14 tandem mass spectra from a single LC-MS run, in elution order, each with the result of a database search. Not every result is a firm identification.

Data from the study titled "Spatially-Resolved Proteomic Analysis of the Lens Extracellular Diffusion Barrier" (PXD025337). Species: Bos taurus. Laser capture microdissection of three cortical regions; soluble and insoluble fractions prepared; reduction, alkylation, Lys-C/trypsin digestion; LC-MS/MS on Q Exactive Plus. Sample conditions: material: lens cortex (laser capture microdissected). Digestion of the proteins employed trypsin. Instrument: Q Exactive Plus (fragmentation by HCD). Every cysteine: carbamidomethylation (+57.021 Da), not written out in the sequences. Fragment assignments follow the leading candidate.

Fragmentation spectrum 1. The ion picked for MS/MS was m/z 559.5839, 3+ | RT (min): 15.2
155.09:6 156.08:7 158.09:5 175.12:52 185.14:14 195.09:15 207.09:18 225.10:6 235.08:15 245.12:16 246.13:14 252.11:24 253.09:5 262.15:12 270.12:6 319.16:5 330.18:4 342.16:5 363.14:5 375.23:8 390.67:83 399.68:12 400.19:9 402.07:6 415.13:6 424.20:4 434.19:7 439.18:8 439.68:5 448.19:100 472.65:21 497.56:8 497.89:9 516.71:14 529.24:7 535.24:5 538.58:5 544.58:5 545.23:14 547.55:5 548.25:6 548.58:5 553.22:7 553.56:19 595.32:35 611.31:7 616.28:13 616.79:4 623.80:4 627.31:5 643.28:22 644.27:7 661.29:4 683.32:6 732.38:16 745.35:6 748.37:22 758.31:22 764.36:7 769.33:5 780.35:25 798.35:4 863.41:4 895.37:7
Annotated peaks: none
Best match: no peptide assigned

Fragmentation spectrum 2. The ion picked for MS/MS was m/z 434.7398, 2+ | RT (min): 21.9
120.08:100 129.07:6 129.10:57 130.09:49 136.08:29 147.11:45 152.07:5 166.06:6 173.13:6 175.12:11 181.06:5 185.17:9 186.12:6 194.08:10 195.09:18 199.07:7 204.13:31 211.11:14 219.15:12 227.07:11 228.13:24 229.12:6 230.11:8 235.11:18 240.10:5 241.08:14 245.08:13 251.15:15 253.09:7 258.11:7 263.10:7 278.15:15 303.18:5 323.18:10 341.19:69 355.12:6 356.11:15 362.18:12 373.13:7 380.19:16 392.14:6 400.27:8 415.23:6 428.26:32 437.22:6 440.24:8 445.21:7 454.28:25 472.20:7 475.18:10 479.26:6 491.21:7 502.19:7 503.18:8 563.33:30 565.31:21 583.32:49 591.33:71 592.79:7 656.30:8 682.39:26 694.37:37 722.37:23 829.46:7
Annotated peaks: none
Best match: not identified

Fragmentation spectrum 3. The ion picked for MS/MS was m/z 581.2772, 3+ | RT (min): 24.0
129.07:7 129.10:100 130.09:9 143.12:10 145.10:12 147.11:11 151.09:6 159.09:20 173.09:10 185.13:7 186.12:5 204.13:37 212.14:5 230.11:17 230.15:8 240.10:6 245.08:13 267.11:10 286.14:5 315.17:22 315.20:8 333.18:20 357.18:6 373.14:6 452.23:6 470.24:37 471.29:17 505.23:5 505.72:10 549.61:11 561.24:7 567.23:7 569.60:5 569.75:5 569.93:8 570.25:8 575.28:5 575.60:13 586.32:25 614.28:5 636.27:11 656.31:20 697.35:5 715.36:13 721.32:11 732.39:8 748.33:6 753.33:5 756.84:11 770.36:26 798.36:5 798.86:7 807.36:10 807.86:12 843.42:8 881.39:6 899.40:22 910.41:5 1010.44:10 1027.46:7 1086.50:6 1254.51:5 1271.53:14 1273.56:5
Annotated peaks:
m/z 147.11: y1 +K
m/z 204.13: y2 +G
m/z 333.18: y3 +E
m/z 470.24: y4 +H
m/z 656.31: y5 +W
m/z 770.36: y6 +N
m/z 899.40: y7 +E
m/z 1027.46: y8 +Q
m/z 1271.53: y10 +DE
m/z 636.27: y10 2+
m/z 721.32: y12 2+ +GI
m/z 756.84: y13 2+ +A
m/z 807.36: y14 2+ +T
m/z 230.15: b2 +KT
m/z 471.29: b5 +AGI
m/z 586.32: b6 +D
m/z 715.36: b7 +E
m/z 843.42: b8 +Q
m/z 1086.50: b10 +EN
m/z 798.36: b14 2+
m/z 129.10: y1-H2O
m/z 130.09: y1-NH3
m/z 186.12: y2-H2O
m/z 315.17: y3-H2O
m/z 452.23: y4-H2O
m/z 753.33: y6-NH3
m/z 881.39: y7-H2O
m/z 1010.44: y8-NH3
m/z 505.23: y8-H2O 2+
m/z 505.72: y8-NH3 2+
m/z 569.75: y9-H2O 2+
m/z 1254.51: y10-NH3
m/z 748.33: y13-NH3 2+
m/z 798.86: y14-NH3 2+
m/z 212.14: b2-H2O
m/z 697.35: b7-H2O
m/z 575.28: precursor-H2O 3+
m/z 575.60: precursor-NH3 3+
m/z 129.07: internal AG
m/z 145.10: internal TA-CO
m/z 173.09: internal TA
m/z 230.11: internal TAG
m/z 245.08: internal DE
m/z 267.11: internal HE
m/z 286.14: internal GID
m/z 357.18: internal AGID
m/z 373.14: internal DEQ
m/z 567.23: internal ENWH
m/z 159.09: immonium W
m/z 807.86: y14 2+ isotope
Best match: KTAGIDEQENWHEGK - 99%
Modifications: none
Share of listed intensity explained: 87%
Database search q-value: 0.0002
Protein's organism: Bos taurus

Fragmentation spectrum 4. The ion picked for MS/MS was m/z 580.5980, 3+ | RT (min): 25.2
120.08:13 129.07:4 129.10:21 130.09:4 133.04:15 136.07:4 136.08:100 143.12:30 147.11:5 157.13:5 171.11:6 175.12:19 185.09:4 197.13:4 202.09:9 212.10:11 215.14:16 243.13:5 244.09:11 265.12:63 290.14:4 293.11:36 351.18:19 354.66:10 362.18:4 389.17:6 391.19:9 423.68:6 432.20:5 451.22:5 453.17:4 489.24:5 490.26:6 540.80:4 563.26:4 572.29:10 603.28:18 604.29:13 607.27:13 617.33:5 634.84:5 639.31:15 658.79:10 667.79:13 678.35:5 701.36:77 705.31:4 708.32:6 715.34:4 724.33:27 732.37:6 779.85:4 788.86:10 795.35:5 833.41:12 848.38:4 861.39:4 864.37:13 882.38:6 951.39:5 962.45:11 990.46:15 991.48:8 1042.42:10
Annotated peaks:
m/z 147.11: y1 +K
m/z 617.33: y5
m/z 732.37: y6 +D
m/z 833.41: y7 +T
m/z 962.45: y8 +E
m/z 603.28: y10 2+ +NE
m/z 667.79: y11 2+ +E
m/z 724.33: y12 2+ +L
m/z 788.86: y13 2+ +E
m/z 293.11: b2 +YE
m/z 129.10: y1-H2O
m/z 130.09: y1-NH3
m/z 715.34: y6-NH3
m/z 658.79: y11-H2O 2+
m/z 779.85: y13-H2O 2+
m/z 265.12: a2
m/z 215.14: internal EL-CO
m/z 243.13: internal EL
m/z 244.09: internal EN
m/z 136.08: immonium Y
Best match: YELENEETDAERNK - 99%
Modifications: none
Share of listed intensity explained: 47%
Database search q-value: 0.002
Protein's organism: Bos taurus

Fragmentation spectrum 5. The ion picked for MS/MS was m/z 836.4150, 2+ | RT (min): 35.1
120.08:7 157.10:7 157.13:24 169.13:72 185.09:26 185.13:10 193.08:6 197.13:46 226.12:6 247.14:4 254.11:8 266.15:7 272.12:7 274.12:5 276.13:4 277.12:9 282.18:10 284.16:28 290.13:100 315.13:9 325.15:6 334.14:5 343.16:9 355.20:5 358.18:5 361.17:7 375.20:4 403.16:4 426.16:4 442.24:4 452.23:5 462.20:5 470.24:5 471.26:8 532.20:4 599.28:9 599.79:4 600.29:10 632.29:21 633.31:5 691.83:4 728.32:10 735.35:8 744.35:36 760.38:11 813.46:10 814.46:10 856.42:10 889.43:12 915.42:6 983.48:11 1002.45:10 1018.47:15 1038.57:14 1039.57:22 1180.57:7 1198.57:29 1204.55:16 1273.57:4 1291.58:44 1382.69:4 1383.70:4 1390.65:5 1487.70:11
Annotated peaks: none
Best match: no reliable match

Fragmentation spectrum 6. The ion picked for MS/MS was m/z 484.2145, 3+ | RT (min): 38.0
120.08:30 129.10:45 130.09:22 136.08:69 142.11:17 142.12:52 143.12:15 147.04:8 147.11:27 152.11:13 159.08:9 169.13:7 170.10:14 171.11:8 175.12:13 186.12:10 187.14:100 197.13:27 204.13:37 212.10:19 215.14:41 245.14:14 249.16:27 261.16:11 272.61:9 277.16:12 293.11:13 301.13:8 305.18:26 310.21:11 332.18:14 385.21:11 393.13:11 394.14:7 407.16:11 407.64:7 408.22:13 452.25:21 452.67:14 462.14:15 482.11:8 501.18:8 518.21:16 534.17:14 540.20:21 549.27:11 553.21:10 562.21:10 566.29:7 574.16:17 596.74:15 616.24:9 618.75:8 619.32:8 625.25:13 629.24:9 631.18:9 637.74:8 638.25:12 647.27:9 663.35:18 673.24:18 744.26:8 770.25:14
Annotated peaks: none
Best match: no reliable match

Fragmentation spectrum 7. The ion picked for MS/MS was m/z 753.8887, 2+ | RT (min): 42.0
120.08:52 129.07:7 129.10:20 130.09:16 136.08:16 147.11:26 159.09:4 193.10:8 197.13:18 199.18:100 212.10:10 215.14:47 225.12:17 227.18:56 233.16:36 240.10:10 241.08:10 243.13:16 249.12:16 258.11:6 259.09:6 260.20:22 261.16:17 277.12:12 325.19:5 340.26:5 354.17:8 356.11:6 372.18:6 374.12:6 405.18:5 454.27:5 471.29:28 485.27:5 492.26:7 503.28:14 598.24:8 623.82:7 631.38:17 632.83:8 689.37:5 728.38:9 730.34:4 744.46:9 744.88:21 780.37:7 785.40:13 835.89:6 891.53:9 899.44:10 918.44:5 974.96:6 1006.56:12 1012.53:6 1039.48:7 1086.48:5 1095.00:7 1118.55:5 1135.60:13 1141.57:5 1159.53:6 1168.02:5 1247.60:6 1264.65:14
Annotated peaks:
m/z 147.11: y1 +K
m/z 260.20: y2 +L
m/z 503.28: y4 +NE
m/z 631.38: y5 +K
m/z 744.46: y6 +I
m/z 891.53: y7 +F
m/z 1006.56: y8 +D
m/z 1135.60: y9 +E
m/z 1264.65: y10 +E
m/z 632.83: y10 2+
m/z 689.37: y11 2+ +L
m/z 243.13: b2 +EL
m/z 1118.55: b9
m/z 129.10: y1-H2O
m/z 130.09: y1-NH3
m/z 485.27: y4-H2O
m/z 623.82: y10-H2O 2+
m/z 225.12: b2-H2O
m/z 354.17: b3-H2O
m/z 598.24: b5-H2O
m/z 215.14: a2
m/z 744.88: precursor-H2O 2+
m/z 233.16: internal FI-CO
m/z 241.08: internal EE-H2O
m/z 259.09: internal EE
m/z 261.16: internal FI
m/z 356.11: internal EED-H2O
m/z 374.12: internal EED
m/z 120.08: immonium F
Best match: ELEEDFIKNELK - 99%
Modifications: none
Share of listed intensity explained: 51%
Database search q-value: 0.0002
Protein's organism: Bos taurus

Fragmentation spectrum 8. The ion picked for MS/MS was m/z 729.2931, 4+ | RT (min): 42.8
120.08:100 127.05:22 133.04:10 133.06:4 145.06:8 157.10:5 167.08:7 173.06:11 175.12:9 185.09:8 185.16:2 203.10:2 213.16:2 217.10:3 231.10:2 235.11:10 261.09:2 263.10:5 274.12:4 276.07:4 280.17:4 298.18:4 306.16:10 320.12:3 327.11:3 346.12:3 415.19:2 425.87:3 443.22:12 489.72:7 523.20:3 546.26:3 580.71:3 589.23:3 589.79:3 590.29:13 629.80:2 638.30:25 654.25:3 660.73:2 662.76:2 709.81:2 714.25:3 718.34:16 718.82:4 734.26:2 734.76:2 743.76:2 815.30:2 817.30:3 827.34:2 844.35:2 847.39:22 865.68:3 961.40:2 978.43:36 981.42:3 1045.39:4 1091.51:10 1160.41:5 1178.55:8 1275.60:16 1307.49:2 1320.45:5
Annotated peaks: none
Best match: not identified

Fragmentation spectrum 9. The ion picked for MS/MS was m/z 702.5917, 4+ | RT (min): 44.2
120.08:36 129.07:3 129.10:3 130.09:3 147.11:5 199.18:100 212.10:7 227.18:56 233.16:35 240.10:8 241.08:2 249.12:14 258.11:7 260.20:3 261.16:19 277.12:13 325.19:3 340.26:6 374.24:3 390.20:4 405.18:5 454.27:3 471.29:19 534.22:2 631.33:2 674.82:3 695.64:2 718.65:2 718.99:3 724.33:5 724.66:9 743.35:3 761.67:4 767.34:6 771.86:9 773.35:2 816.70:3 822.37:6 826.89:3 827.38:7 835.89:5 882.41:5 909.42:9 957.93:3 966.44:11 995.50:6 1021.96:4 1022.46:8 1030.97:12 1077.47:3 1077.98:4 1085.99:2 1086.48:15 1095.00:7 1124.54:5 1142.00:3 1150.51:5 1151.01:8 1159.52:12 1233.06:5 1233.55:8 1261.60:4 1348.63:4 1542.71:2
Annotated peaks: none
Best match: no reliable match

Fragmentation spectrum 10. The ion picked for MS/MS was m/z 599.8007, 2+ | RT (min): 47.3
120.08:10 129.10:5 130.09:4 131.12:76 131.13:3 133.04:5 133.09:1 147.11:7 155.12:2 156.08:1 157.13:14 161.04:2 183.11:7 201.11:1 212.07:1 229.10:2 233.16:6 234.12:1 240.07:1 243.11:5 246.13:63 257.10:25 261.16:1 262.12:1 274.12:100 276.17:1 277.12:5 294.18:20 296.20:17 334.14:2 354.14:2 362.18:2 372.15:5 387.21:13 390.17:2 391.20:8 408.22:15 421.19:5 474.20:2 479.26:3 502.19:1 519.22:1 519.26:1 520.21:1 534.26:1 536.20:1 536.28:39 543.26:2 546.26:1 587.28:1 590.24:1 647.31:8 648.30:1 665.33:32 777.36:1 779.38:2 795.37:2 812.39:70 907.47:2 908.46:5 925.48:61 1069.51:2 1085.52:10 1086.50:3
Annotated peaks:
m/z 147.11: y1 +K
m/z 294.18: y2 +F
m/z 408.22: y3 +N
m/z 479.26: y4 +A
m/z 536.28: y5 +G
m/z 665.33: y6 +E
m/z 812.39: y7 +F
m/z 925.48: y8 +L
m/z 543.26: y9 2+ +C
m/z 274.12: b2 +LC
m/z 387.21: b3 +L
m/z 129.10: y1-H2O
m/z 130.09: y1-NH3
m/z 276.17: y2-H2O
m/z 391.20: y3-NH3
m/z 519.26: y5-NH3
m/z 647.31: y6-H2O
m/z 648.30: y6-NH3
m/z 795.37: y7-NH3
m/z 907.47: y8-H2O
m/z 908.46: y8-NH3
m/z 246.13: a2
m/z 233.16: internal LF-CO
m/z 234.12: internal NF-CO
m/z 243.11: internal GAN
m/z 261.16: internal LF
m/z 262.12: internal NF
m/z 277.12: internal FE
m/z 334.14: internal FEG
m/z 372.15: internal EGAN
m/z 421.19: internal CLF
m/z 120.08: immonium F
m/z 133.04: immonium C(cam)
Best match: LCLFEGANFK - 99%
Modifications: only the fixed ones
Share of listed intensity explained: 73%
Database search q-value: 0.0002
Protein's organism: Bos taurus

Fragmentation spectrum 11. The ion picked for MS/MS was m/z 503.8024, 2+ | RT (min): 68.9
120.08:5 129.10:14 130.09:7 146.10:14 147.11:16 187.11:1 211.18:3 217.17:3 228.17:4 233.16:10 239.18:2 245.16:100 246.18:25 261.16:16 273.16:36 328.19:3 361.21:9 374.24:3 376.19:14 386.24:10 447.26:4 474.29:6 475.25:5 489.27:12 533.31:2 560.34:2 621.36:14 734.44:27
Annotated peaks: none
Best match: unidentified

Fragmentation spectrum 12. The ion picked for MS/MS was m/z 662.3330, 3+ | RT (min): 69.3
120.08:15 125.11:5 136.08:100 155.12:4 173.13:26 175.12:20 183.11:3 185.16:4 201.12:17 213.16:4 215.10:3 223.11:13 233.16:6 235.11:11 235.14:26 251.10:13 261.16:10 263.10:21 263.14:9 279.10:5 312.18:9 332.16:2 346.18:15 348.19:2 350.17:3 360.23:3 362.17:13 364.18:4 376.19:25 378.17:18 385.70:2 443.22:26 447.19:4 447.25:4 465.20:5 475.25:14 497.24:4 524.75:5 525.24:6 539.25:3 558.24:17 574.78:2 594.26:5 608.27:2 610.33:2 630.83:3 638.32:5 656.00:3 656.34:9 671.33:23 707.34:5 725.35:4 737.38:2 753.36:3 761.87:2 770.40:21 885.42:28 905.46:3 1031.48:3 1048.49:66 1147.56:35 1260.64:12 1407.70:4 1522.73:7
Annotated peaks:
m/z 175.12: y1 +R
m/z 312.18: y2 +H
m/z 443.22: y3 +M
m/z 558.24: y4 +D
m/z 671.33: y5 +L
m/z 770.40: y6 +V
m/z 385.70: y6 2+
m/z 885.42: y7 +D
m/z 1048.49: y8 +Y
m/z 524.75: y8 2+
m/z 1147.56: y9 +V
m/z 1260.64: y10 +L
m/z 630.83: y10 2+
m/z 1407.70: y11 +F
m/z 1522.73: y12 +D
m/z 761.87: y12 2+
m/z 201.12: b2 +LS
m/z 364.18: b3 +Y
m/z 725.35: b6 +VDF
m/z 183.11: b2-H2O
m/z 346.18: b3-H2O
m/z 707.34: b6-H2O
m/z 173.13: a2
m/z 185.16: internal LV-CO
m/z 213.16: internal LV
m/z 215.10: internal VD
m/z 223.11: internal SY-CO
m/z 233.16: internal FL-CO
m/z 235.11: internal DF-CO
m/z 235.14: internal YV-CO
m/z 251.10: internal SY
m/z 261.16: internal FL
m/z 263.10: internal DF
m/z 263.14: internal YV
m/z 279.10: internal YD
m/z 332.16: internal SYV-H2O
m/z 350.17: internal SYV
m/z 360.23: internal FLV
m/z 362.17: internal VDF
m/z 376.19: internal DFL
m/z 378.17: internal YVD
m/z 465.20: internal SYVD
m/z 475.25: internal VDFL
m/z 120.08: immonium F
m/z 136.08: immonium Y
Best match: LSYVDFLVYDVLDMHR - 99%
Modifications: none
Share of listed intensity explained: 90%
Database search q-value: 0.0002
Protein's organism: Bos taurus

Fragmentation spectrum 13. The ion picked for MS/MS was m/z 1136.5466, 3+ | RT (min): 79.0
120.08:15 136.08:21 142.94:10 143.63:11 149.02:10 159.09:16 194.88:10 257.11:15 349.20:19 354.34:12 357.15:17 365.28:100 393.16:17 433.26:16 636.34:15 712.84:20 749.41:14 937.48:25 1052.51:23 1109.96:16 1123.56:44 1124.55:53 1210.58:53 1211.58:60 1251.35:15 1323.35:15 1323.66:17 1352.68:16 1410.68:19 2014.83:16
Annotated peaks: none
Best match: no peptide assigned

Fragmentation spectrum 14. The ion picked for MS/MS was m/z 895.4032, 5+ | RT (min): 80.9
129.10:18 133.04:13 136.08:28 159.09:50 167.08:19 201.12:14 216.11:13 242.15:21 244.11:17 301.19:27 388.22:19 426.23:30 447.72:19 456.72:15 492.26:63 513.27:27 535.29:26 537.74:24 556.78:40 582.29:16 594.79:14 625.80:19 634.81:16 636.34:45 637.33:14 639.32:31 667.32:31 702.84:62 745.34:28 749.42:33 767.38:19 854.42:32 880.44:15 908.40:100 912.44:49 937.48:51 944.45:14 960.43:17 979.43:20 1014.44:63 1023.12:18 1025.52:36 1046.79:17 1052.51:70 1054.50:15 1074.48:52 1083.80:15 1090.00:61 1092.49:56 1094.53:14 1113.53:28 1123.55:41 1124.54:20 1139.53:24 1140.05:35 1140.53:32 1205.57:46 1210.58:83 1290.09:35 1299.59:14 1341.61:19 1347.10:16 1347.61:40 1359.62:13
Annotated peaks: none
Best match: no confident match
Seems to contain ions of: LPSNVDQSALSCSLSADGMLTFSGPK/3 at m/z 894.76, with y3 301.19, y4 388.22, y5 535.29, y6 636.34, y7 749.42, b9 912.44, y9 937.48, b10 1025.52, y10 1052.51, y11 1123.55, y12 1210.58, b13 1359.62